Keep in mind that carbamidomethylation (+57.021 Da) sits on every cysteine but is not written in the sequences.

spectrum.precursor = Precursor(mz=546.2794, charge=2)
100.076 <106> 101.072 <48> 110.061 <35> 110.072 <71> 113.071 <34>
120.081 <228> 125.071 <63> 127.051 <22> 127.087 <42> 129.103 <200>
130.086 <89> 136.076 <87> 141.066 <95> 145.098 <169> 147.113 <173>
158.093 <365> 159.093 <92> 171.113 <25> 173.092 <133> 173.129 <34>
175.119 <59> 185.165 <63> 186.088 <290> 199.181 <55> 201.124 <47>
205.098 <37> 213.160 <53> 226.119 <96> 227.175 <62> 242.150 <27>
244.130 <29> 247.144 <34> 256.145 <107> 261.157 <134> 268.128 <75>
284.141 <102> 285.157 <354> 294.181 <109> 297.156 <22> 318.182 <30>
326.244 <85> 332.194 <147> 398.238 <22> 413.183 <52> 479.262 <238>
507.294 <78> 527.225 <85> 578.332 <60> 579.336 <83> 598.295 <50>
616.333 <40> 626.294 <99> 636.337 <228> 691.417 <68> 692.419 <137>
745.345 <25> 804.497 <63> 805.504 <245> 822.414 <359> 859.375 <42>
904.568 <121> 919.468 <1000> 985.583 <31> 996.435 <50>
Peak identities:
ion	m/z
y7	919.468
y6	822.414
imm. F	120.081
y5	636.337
y1-H2O	129.103
y1	147.113
a2	145.098
b2	173.092
y2	294.181
internal-PWENV	626.294
imm. W	159.093
y1-NH3	130.086
internal-PWEN	527.225
y4	507.294
internal-PWE	413.183
a3	242.150
Assignment: ATPWENVFK
Match confidence: 99%
Elemental formula: C52H74N12O14; Theoretical neutral mass: 1090.5447 Da; Cleavages seen: 6 of 8; Source protein: Glycogen synthase kinase 3 (GSK3, Q388M1); Protein positions: 268-276; Protein's organism: Trypanosoma brucei; Precursor neutral mass: 1090.544 Da; Residues the ladder does not order: A1-T2, N6-V7

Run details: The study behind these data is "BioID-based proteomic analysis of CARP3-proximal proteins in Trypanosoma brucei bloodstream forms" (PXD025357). The sample analysed here came from Trypanosoma brucei. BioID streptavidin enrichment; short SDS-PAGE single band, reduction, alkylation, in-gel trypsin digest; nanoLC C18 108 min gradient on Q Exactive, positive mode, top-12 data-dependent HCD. Sample details: material: cells; time: bloodstream form. Proteins were cut into peptides with trypsin. The experiment used Q Exactive as its mass spectrometer. Fragment peaks have been charge-reduced to 1+ wherever their charge could be determined.